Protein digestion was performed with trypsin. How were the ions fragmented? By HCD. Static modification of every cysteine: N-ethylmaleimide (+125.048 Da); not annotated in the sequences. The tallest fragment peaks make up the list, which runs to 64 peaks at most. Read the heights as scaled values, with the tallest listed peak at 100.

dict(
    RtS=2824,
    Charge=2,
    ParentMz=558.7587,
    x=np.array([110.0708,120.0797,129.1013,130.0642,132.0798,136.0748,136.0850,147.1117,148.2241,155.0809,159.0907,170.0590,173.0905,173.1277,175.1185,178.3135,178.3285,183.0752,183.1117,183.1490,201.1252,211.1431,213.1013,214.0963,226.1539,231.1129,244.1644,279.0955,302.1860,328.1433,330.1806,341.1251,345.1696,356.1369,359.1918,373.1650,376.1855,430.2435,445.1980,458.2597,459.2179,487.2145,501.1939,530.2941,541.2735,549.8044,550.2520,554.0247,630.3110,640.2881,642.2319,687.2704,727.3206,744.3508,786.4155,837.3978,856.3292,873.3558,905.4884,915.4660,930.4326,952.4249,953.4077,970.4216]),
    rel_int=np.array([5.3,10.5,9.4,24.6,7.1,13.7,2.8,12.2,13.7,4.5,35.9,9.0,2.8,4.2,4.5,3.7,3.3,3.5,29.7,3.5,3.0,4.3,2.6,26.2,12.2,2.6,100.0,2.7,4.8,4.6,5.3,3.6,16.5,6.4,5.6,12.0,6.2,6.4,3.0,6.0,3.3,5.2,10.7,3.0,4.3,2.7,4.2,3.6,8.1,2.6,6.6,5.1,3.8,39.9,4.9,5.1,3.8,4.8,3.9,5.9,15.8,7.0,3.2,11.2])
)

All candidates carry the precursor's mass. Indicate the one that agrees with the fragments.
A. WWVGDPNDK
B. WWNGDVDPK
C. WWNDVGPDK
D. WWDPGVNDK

Result: B, WWNGDVDPK.

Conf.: 99%
Assignments: 147.1117 -> y1; 244.1644 -> y2; 359.1918 -> y3; 458.2597 -> y4; 630.3110 -> y6; 744.3508 -> y7; 930.4326 -> y8; 373.1650 -> b2; 487.2145 -> b3; 873.3558 -> b7; 970.4216 -> b8; 129.1013 -> y1-H2O; 226.1539 -> y2-H2O; 727.3206 -> y7-NH3; 642.2319 -> b5-NH3; 856.3292 -> b7-NH3; 345.1696 -> a2; 459.2179 -> a3; 550.2520 -> parent-NH3++; 159.0907 -> W immonium